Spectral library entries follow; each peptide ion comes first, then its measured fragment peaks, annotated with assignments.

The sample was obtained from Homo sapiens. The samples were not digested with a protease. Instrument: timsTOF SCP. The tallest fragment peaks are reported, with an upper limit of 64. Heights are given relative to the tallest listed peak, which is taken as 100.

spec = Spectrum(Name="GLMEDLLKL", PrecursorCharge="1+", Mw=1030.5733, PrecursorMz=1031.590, ions=[
    (245.135, 11),
    (260.203, 11, "y_2"),
    (284.196, 28),
    (287.151, 12),
    (302.160, 28, "b_3"),
    (314.208, 21),
    (342.206, 13, "internal DLL"),
    (343.211, 21),
    (356.225, 11),
    (371.219, 23),
    (373.282, 38, "y_3"),
    (374.178, 27, "internal LME"),
    (376.119, 65, "internal MED"),
    (381.204, 11),
    (388.192, 24),
    (397.172, 13),
    (399.233, 19),
    (403.239, 19),
    (411.225, 17),
    (415.180, 14),
    (415.241, 18),
    (421.139, 11),
    (429.240, 81),
    (431.238, 32),
    (453.230, 25),
    (461.204, 22),
    (465.233, 12),
    (468.250, 11),
    (474.237, 13),
    (486.367, 21, "y_4"),
    (489.209, 29, "internal LMED"),
    (489.310, 24),
    (497.302, 24),
    (499.247, 16),
    (500.222, 26),
    (510.261, 19),
    (512.299, 24),
    (514.319, 35),
    (525.314, 14),
    (528.208, 77, "b_5-H2O"),
    (528.269, 38),
    (542.322, 23),
    (543.315, 57),
    (546.223, 99, "b_5"),
    (566.286, 11),
    (583.306, 12),
    (601.395, 46, "y_5"),
    (602.287, 27),
    (613.366, 17),
    (614.288, 32),
    (627.288, 15),
    (628.419, 15),
    (631.309, 100, "a_6"),
    (641.328, 22),
    (651.301, 11),
    (656.412, 16),
    (659.312, 74, "b_6"),
    (730.428, 24, "y_6"),
    (744.395, 55, "a_7"),
    (772.400, 50, "b_7"),
    (783.427, 12),
    (900.459, 11, "b_8"),
    (995.591, 18),
    (1014.596, 13)
])
Confidence: 0.99

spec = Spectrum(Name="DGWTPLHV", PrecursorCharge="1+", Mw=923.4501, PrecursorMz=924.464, ions=[
    (237.133, 3, "y_2-H2O"),
    (255.147, 18, "y_2"),
    (315.158, 3),
    (342.127, 3),
    (348.206, 7, "internal PLH"),
    (359.137, 4, "b_3"),
    (366.213, 4),
    (368.235, 5, "y_3"),
    (378.224, 5),
    (385.219, 2),
    (419.288, 2),
    (426.185, 2),
    (439.304, 3),
    (447.271, 10, "y_4-H2O"),
    (455.227, 2),
    (460.180, 6, "b_4"),
    (465.180, 3),
    (465.284, 100, "y_4"),
    (480.188, 2),
    (480.280, 7),
    (494.223, 2),
    (513.214, 7),
    (515.245, 3),
    (522.200, 3),
    (522.306, 3),
    (529.243, 12, "a_5"),
    (557.238, 6, "b_5"),
    (566.331, 21, "y_5"),
    (567.327, 4, "y_5+i"),
    (594.274, 2),
    (621.275, 2),
    (622.286, 3),
    (626.249, 6),
    (643.327, 3),
    (651.313, 3),
    (652.315, 10, "b_6-H2O"),
    (664.355, 3),
    (670.320, 16, "b_6"),
    (672.326, 3),
    (701.317, 2),
    (706.323, 5),
    (763.346, 6),
    (774.320, 3),
    (779.381, 16, "a_7"),
    (789.371, 7, "b_7-H2O"),
    (791.397, 2),
    (807.381, 53, "b_7"),
    (809.333, 3),
    (809.440, 26, "y_7"),
    (811.330, 3),
    (811.445, 3),
    (825.391, 10),
    (827.469, 3),
    (849.697, 3),
    (861.399, 5),
    (878.468, 4),
    (880.430, 5),
    (887.301, 5),
    (896.418, 3),
    (896.541, 4),
    (905.300, 10),
    (906.452, 40, "parent-H2O"),
    (908.441, 23),
    (926.341, 6)
])
Confidence: 0.99

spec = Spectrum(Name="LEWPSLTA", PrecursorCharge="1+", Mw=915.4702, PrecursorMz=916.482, ions=[
    (243.133, 2, "b_2"),
    (280.169, 4, "internal PSL-H2O"),
    (284.146, 1),
    (298.177, 4, "internal PSL"),
    (304.187, 1, "y_3"),
    (332.180, 1),
    (353.164, 1, "internal WPS-H2O"),
    (354.148, 3),
    (371.175, 2, "internal WPS"),
    (371.230, 2),
    (373.210, 1, "y_4-H2O"),
    (381.217, 4),
    (391.219, 2, "y_4"),
    (397.212, 2),
    (399.228, 12, "internal PSLT"),
    (417.236, 2),
    (429.216, 9, "b_3"),
    (439.257, 2),
    (452.252, 2),
    (456.262, 1),
    (466.244, 4),
    (470.263, 13, "y_5-H2O"),
    (472.267, 2),
    (484.255, 5, "internal WPSL"),
    (488.275, 100, "y_5"),
    (494.304, 2),
    (497.282, 1),
    (498.276, 3, "a_4"),
    (500.220, 2, "internal EWPS"),
    (512.312, 2),
    (522.295, 5),
    (526.269, 9, "b_4"),
    (530.259, 2),
    (540.303, 10),
    (549.282, 2),
    (557.309, 1),
    (567.289, 2),
    (568.305, 1),
    (577.276, 2),
    (585.313, 3, "a_5"),
    (595.290, 11, "b_5-H2O"),
    (613.301, 7, "b_5"),
    (623.346, 1),
    (641.346, 2),
    (643.377, 1),
    (656.343, 7, "y_6-H2O"),
    (664.380, 2),
    (674.351, 62, "y_6"),
    (679.321, 2),
    (680.383, 7),
    (681.376, 2),
    (683.396, 1),
    (696.333, 1),
    (698.384, 10, "a_6"),
    (708.376, 17, "b_6-H2O"),
    (714.347, 3),
    (726.381, 27, "b_6"),
    (781.431, 3),
    (785.416, 1),
    (791.413, 1),
    (799.442, 6, "a_7"),
    (809.424, 7, "b_7-H2O"),
    (827.439, 15, "b_7"),
    (898.480, 6, "parent-H2O")
])
Confidence: 0.99

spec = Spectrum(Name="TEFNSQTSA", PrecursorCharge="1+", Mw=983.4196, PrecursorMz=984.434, ions=[
    (312.130, 6),
    (349.153, 9, "internal FNS"),
    (378.168, 16, "b_3"),
    (387.167, 5),
    (391.158, 8, "internal EFN"),
    (406.196, 21, "y_4"),
    (430.201, 6),
    (431.185, 10, "internal NSQT"),
    (447.187, 9),
    (457.197, 6),
    (459.195, 16),
    (477.206, 10, "internal FNSQ"),
    (492.219, 21),
    (506.193, 7),
    (517.193, 6),
    (518.223, 9),
    (534.218, 9),
    (542.234, 6),
    (561.230, 12, "b_5-H2O"),
    (562.222, 6, "b_5-NH3"),
    (571.228, 8),
    (578.255, 19),
    (579.243, 49, "b_5"),
    (589.260, 13, "y_6-H2O"),
    (596.268, 40),
    (599.232, 6),
    (607.269, 21, "y_6"),
    (616.277, 7),
    (647.281, 12),
    (661.301, 9),
    (671.269, 5),
    (672.267, 20),
    (679.308, 11, "a_6"),
    (684.260, 7),
    (689.289, 90, "b_6-H2O"),
    (707.302, 73, "b_6"),
    (719.298, 11),
    (727.311, 6),
    (729.297, 7),
    (732.279, 8),
    (736.296, 12),
    (746.317, 7),
    (754.334, 44, "y_7"),
    (756.297, 7),
    (764.323, 5),
    (773.320, 17),
    (774.294, 6),
    (780.347, 9, "a_7"),
    (790.342, 27, "b_7-H2O"),
    (791.328, 49, "b_7-NH3"),
    (808.351, 100, "b_7"),
    (841.343, 10),
    (850.369, 17),
    (860.350, 18),
    (877.377, 38, "b_8-H2O"),
    (879.383, 14),
    (895.385, 34, "b_8"),
    (948.416, 14),
    (949.401, 33),
    (966.420, 42, "parent-H2O"),
    (980.559, 9),
    (981.493, 12),
    (987.495, 14),
    (990.475, 48)
])
Confidence: 0.99

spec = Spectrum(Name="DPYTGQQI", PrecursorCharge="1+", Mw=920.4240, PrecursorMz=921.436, ions=[
    (260.164, 5, "y_2"),
    (261.168, 6),
    (265.120, 5),
    (287.140, 5, "internal TGQ"),
    (314.141, 7),
    (340.171, 5),
    (344.170, 3),
    (363.179, 4),
    (370.213, 11, "y_3-H2O"),
    (376.153, 22, "b_3"),
    (383.205, 4),
    (388.221, 16, "y_3"),
    (389.215, 4),
    (413.169, 5),
    (415.199, 11, "internal TGQQ"),
    (416.197, 5, "internal TGQQ+i"),
    (427.232, 4, "y_4-H2O"),
    (429.224, 5),
    (432.189, 4),
    (445.245, 9, "y_4"),
    (449.211, 3, "a_4"),
    (450.199, 5, "internal YTGQ"),
    (451.202, 6),
    (459.191, 3, "b_4-H2O"),
    (460.194, 5),
    (477.200, 38, "b_4"),
    (499.204, 5),
    (512.254, 5),
    (516.206, 11, "b_5-H2O"),
    (517.225, 3),
    (528.263, 6),
    (530.266, 15),
    (534.226, 17, "b_5"),
    (537.227, 4),
    (546.291, 29, "y_5"),
    (547.292, 51),
    (551.249, 10),
    (552.249, 21),
    (606.262, 4),
    (628.280, 4),
    (634.285, 9, "a_6"),
    (644.264, 3, "b_6-H2O"),
    (645.270, 6),
    (646.266, 11),
    (662.280, 37, "b_6"),
    (663.283, 68),
    (679.298, 5),
    (680.309, 34),
    (710.357, 23),
    (714.303, 4),
    (747.320, 6),
    (764.358, 5),
    (773.335, 12),
    (790.341, 17, "b_7"),
    (791.342, 100),
    (807.411, 18),
    (809.389, 4),
    (812.354, 4),
    (843.392, 4),
    (879.419, 4),
    (887.412, 11),
    (904.430, 46),
    (905.419, 21),
    (925.472, 3)
])
Confidence: 0.99

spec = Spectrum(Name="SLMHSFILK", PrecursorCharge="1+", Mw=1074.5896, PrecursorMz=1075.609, ions=[
    (225.098, 4, "internal HS"),
    (235.109, 3, "internal SF"),
    (261.161, 3, "internal FI"),
    (269.114, 7),
    (325.156, 3),
    (336.149, 6),
    (338.132, 3, "internal MHS-H2O"),
    (344.188, 4),
    (348.193, 7, "internal SFI"),
    (354.164, 4),
    (356.140, 6, "internal MHS"),
    (366.190, 2),
    (367.268, 2),
    (372.170, 9, "internal HSF"),
    (373.286, 10, "y_3"),
    (382.160, 4),
    (389.195, 2),
    (407.220, 4),
    (410.190, 7),
    (441.229, 28, "a_4"),
    (457.247, 7),
    (458.188, 3),
    (469.225, 34, "b_4"),
    (481.266, 2),
    (485.238, 24),
    (486.253, 4),
    (503.209, 6, "internal MHSF"),
    (511.235, 8),
    (513.190, 2),
    (520.348, 16, "y_4"),
    (528.263, 16, "a_5"),
    (538.247, 51, "b_5-H2O"),
    (548.259, 2),
    (556.255, 79, "b_5"),
    (570.329, 3),
    (572.249, 4),
    (588.295, 6),
    (598.326, 7),
    (601.311, 2),
    (607.384, 21, "y_5"),
    (609.388, 4),
    (616.298, 10),
    (626.267, 3),
    (657.317, 16),
    (667.337, 3),
    (675.330, 41, "a_6"),
    (684.348, 3),
    (685.312, 67, "b_6-H2O"),
    (701.398, 3),
    (703.325, 100, "b_6"),
    (726.439, 5, "y_6-H2O"),
    (729.375, 6),
    (744.445, 24, "y_6"),
    (770.393, 4),
    (780.441, 3),
    (788.409, 21, "a_7"),
    (798.397, 18, "b_7-H2O"),
    (816.411, 75, "b_7"),
    (857.468, 3, "y_7-H2O"),
    (875.487, 2, "y_7"),
    (912.492, 4),
    (929.491, 19, "b_8"),
    (947.510, 2),
    (1057.591, 6, "parent-H2O")
])
Confidence: 0.99